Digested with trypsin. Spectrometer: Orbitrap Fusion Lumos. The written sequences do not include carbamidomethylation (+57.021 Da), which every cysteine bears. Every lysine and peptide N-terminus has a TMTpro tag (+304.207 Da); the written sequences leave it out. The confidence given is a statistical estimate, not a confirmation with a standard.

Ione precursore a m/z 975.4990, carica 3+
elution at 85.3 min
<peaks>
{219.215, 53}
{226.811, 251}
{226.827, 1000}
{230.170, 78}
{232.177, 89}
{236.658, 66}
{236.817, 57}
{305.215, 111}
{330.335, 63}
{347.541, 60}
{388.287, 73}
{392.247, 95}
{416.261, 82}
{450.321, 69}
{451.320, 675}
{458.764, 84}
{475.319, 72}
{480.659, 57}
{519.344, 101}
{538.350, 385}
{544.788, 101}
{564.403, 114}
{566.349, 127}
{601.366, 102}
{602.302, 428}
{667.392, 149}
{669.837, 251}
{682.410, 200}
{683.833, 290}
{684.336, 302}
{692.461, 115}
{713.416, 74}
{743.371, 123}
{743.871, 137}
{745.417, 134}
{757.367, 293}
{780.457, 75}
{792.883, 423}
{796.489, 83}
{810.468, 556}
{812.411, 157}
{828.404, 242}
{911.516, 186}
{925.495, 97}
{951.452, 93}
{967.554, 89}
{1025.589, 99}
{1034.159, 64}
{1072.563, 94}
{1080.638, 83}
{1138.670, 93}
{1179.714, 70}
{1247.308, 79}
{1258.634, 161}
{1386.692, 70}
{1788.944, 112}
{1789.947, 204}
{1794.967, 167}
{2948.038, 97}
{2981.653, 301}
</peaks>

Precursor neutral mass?
The value is 2923.475 Da, the product of (m/z − 1.00728) and 3.

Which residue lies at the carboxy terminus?
That is lysine (K).

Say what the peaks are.
y_1 (451.320), y_2 (566.349), y_3 (713.416), y_4 (810.468), y_5 (911.516), b_2 (519.344), b_3 (682.410), b_5^2 (458.764), b_7^2 (544.788), b_8^2 (602.302), b_9^2 (683.833), b_10^2 (757.367), b_11^2 (792.883), b_12^2 (828.404), whole tag (305.215), b_9^2 13C (684.336)

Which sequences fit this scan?
TIYPHGDDYFAAMNLTPFDK
How sure: secure, 99%
Not ruled out: none close
Probable second peptide in the scan: STFGDLFADQLK [z=2] - y_2 (564.403), y_3 (692.461), b_5 (812.411), b_6 (925.495), y_6 (1025.589), b_7 (1072.563), b_9 (1258.634), b_10 (1386.692)